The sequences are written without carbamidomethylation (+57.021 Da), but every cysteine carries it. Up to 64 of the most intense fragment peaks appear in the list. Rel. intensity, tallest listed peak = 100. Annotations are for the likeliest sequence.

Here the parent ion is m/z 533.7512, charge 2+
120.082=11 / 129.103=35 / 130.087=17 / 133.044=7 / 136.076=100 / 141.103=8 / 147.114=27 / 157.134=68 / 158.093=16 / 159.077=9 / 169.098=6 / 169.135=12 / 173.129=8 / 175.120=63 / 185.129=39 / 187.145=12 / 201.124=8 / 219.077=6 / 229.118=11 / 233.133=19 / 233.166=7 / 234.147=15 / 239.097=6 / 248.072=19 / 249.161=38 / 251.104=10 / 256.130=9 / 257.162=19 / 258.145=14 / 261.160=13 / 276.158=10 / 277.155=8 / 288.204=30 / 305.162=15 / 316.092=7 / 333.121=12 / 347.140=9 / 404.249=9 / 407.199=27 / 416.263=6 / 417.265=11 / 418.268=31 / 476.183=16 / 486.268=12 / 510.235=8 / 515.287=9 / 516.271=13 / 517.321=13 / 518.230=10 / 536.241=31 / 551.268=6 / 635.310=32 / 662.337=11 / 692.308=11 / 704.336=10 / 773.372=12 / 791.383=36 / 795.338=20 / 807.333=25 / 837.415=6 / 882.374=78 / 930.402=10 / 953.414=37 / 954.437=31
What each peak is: y1 +K at 147.114, y2 +E at 276.158, y3 +M at 407.199, y4 +E at 536.241, y5 +V at 635.310, y6 +C at 795.338, y7 +S at 882.374, y8 +A at 953.414, b2 +LA at 185.129, y1-H2O at 129.103, y1-NH3 at 130.087, y2-H2O at 258.145, y4-H2O at 518.230, a2 at 157.134, internal SCV at 347.140, internal SCVE at 476.183, immonium C(cam) at 133.044
Proposed sequence: LASCVEMEK - 99%
Modifications: only the fixed ones
Elemental formula: C43H75N11O16S2
Calculated mass: 1065.4835 Da
Precursor error: +4.1 ppm
Share of listed intensity explained: 38%
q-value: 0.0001
Measured neutral mass: 1065.488 Da

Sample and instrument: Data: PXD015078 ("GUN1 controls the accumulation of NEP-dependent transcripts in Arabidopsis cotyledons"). Sample organism: Arabidopsis thaliana. The sample: strain: Col-0; genotype: wild type; material: seedlings (cotyledons); treatment: none (no lincomycin); time: 6 days after sowing; extract: soluble protein fraction. The protein sample was treated with trypsin for digestion. Data acquired on Q Exactive.